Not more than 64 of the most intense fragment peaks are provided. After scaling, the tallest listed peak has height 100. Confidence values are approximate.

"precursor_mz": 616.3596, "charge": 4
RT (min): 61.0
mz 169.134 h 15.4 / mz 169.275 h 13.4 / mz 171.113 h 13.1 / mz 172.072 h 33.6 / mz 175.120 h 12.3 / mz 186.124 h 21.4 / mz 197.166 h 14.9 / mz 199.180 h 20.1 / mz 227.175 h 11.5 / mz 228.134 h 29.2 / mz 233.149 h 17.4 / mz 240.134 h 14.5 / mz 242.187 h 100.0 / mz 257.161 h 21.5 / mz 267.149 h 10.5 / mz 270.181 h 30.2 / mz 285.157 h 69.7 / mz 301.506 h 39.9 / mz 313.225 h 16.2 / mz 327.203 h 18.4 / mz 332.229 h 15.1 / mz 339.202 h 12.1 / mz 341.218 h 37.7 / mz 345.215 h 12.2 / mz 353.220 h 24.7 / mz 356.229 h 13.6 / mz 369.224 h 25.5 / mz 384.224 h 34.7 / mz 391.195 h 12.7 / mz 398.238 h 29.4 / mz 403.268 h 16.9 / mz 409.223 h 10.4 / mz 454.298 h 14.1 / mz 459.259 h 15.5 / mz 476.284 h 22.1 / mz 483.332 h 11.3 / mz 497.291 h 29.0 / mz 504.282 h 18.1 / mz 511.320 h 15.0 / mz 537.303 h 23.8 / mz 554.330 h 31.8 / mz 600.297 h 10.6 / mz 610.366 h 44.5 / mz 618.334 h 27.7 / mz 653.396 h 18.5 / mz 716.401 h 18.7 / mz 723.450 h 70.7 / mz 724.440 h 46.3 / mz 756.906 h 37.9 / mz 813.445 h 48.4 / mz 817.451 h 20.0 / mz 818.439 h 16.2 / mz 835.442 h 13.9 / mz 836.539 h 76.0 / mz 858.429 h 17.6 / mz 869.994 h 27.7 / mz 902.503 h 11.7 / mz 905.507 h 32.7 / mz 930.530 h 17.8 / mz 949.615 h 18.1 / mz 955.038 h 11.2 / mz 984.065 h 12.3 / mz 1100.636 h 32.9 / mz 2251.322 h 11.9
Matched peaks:
228.134 LGG internal
242.187 a2
257.161 AGK internal
270.181 b2
327.203 b3
332.229 y3
341.218 LGGL internal
356.229 a4
384.224 b4
403.268 y4
409.223 y8^2
554.330 b6
653.396 b7
716.401 y7
724.440 b8
756.906 y15^2
813.445 y16^2
817.451 y8
869.994 y17^2
902.503 b19^2
905.507 y18^2
930.530 y9
955.038 y19^2
1100.636 y11
First choice: [Carbamidomethyl]-VLGGLGVAIISTSHGLLTGQQAGKK, 0.60; or anything else, 0.40

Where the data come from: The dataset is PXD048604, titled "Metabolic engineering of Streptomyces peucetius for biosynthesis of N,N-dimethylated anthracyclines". Species sampled: Streptomyces peucetius subsp. caesius. The digestion used trypsin. Which instrument and fragmentation? Q Exactive HF and HCD.